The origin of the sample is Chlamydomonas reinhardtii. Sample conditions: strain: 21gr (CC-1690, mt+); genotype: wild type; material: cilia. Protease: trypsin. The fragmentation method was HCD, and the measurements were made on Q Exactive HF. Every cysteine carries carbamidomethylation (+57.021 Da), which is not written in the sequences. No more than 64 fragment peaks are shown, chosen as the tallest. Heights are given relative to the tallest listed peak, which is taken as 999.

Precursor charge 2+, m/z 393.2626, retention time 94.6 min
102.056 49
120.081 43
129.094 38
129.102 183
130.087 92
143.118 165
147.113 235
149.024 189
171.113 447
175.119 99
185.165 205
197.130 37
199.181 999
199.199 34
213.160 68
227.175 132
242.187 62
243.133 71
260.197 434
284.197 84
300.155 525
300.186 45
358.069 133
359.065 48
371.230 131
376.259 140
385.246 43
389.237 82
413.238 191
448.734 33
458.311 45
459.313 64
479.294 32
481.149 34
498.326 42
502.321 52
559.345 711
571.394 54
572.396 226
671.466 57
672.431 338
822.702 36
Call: LLGLELK
Match probability: 99%
PTMs: none
Monoisotopic mass: 784.5058 Da
Precursor error: +6.1 ppm
Backbone bonds with an ion: 6 of 6
From protein: PLAT domain-containing protein (CHLRE_03g166800v5, A0A2K3DWS6)
Position in protein: 67-73
Stretches of unproven order: none
Interpreted peaks: 199.18 a(2), 559.35 y(5), 300.16 GLE internal, 171.11 LG internal, 260.20 y(2), 672.43 y(6), 147.11 y(1), 413.24 LGLE internal, 129.10 y(1)-H2O, 143.12 LG-CO internal, 227.18 b(2), 371.23 y(3)-H2O, 130.09 y(1)-NH3, 284.20 b(3), 389.24 y(3), 243.13 LE internal, 242.19 y(2)-H2O, 502.32 y(4), 102.06 immonium E